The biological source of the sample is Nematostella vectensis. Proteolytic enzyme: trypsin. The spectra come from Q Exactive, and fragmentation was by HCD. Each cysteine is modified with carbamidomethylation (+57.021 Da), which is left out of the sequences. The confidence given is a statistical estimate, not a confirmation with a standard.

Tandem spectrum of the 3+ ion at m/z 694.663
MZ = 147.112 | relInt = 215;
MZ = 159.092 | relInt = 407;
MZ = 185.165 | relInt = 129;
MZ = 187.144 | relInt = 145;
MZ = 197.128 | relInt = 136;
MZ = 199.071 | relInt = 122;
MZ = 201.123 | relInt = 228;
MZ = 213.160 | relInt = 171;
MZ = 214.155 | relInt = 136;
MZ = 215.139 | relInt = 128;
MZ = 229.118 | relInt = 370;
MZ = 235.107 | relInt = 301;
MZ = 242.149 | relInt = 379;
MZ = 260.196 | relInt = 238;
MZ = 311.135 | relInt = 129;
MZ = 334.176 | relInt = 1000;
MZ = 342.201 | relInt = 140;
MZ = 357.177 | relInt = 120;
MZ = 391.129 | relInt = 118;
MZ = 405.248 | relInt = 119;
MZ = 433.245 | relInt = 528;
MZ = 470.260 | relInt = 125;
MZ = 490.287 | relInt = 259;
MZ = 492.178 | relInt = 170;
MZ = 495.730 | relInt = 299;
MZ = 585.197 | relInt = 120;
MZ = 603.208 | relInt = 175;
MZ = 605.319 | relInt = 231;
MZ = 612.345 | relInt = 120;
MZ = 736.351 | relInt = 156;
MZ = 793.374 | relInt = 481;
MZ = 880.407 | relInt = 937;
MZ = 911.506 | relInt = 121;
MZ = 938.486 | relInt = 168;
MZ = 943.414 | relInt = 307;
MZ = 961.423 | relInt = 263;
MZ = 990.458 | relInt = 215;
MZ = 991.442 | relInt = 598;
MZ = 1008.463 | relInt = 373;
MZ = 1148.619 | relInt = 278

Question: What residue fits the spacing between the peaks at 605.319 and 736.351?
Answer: Difference 131.032, in line with methionine (M) (residue mass 131.040).

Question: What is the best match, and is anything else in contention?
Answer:
1. LDIQSGMDTIQSGMDTELK (confident)

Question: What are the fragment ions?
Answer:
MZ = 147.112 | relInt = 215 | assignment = y1;
MZ = 159.092 | relInt = 407 | assignment = unknown;
MZ = 185.165 | relInt = 129 | assignment = unknown;
MZ = 187.144 | relInt = 145 | assignment = internal-TI-CO;
MZ = 197.128 | relInt = 136 | assignment = internal-TI-H2O;
MZ = 199.071 | relInt = 122 | assignment = unknown;
MZ = 201.123 | relInt = 228 | assignment = a2;
MZ = 213.160 | relInt = 171 | assignment = unknown;
MZ = 214.155 | relInt = 136 | assignment = internal-IQ-CO;
MZ = 215.139 | relInt = 128 | assignment = internal-TI;
MZ = 229.118 | relInt = 370 | assignment = b2;
MZ = 235.107 | relInt = 301 | assignment = unknown;
MZ = 242.149 | relInt = 379 | assignment = internal-IQ;
MZ = 260.196 | relInt = 238 | assignment = y2;
MZ = 311.135 | relInt = 129 | assignment = unknown;
MZ = 334.176 | relInt = 1000 | assignment = unknown;
MZ = 342.201 | relInt = 140 | assignment = b3;
MZ = 357.177 | relInt = 120 | assignment = internal-DIQ;
MZ = 391.129 | relInt = 118 | assignment = internal-SGMD;
MZ = 405.248 | relInt = 119 | assignment = unknown;
MZ = 433.245 | relInt = 528 | assignment = unknown;
MZ = 470.260 | relInt = 125 | assignment = b4;
MZ = 490.287 | relInt = 259 | assignment = y4;
MZ = 492.178 | relInt = 170 | assignment = unknown;
MZ = 495.730 | relInt = 299 | assignment = y9-H2O 2+;
MZ = 585.197 | relInt = 120 | assignment = unknown;
MZ = 603.208 | relInt = 175 | assignment = unknown;
MZ = 605.319 | relInt = 231 | assignment = y5;
MZ = 612.345 | relInt = 120 | assignment = unknown;
MZ = 736.351 | relInt = 156 | assignment = y6;
MZ = 793.374 | relInt = 481 | assignment = y7;
MZ = 880.407 | relInt = 937 | assignment = y8;
MZ = 911.506 | relInt = 121 | assignment = unknown;
MZ = 938.486 | relInt = 168 | assignment = unknown;
MZ = 943.414 | relInt = 307 | assignment = b9-H2O;
MZ = 961.423 | relInt = 263 | assignment = b9;
MZ = 990.458 | relInt = 215 | assignment = y9-H2O;
MZ = 991.442 | relInt = 598 | assignment = y9-NH3;
MZ = 1008.463 | relInt = 373 | assignment = y9;
MZ = 1148.619 | relInt = 278 | assignment = unknown

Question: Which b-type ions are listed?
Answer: b2, b3, b4 and b9.

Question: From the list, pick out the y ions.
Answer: y1, y2, y4, y5, y6, y7, y8 and y9.